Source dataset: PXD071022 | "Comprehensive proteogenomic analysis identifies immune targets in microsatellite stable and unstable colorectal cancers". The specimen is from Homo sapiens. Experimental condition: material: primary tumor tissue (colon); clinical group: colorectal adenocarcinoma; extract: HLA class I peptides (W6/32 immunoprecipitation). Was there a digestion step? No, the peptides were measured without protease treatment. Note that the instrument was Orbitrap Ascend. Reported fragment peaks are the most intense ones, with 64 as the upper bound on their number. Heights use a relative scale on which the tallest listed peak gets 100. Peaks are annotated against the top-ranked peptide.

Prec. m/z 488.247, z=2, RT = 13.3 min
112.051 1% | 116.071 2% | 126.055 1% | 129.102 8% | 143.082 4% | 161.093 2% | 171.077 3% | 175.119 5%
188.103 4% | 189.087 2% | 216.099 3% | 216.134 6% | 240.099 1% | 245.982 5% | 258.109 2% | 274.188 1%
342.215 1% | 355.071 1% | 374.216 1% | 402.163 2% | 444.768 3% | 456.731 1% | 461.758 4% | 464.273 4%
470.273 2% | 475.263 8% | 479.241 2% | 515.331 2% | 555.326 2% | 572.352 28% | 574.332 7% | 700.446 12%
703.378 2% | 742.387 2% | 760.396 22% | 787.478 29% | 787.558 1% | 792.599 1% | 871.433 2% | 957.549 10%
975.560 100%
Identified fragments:
- y1, 175.12
- y3, 374.22
- y4, 475.26
- y5, 574.33
- y6, 703.38
- y7, 760.40
- b2, 216.10
- b4, 402.16
- y7-H2O, 742.39
- a2, 188.10
- prec-H2O^2, 479.24
Interpretation: NTGEVTAQR
Estimated probability: 0.99
Mods: none
Chemical formula: C38H66N14O16
Intensity explained: 19%
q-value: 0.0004
Observed mass: 974.479 Da
Further peaks fit a co-eluting peptide: STSKGQLVR, 2+, precursor 488.28. Ions: b2 189.09, y2 274.19, y4 515.33, y5 572.35, y6 700.45, y7 787.48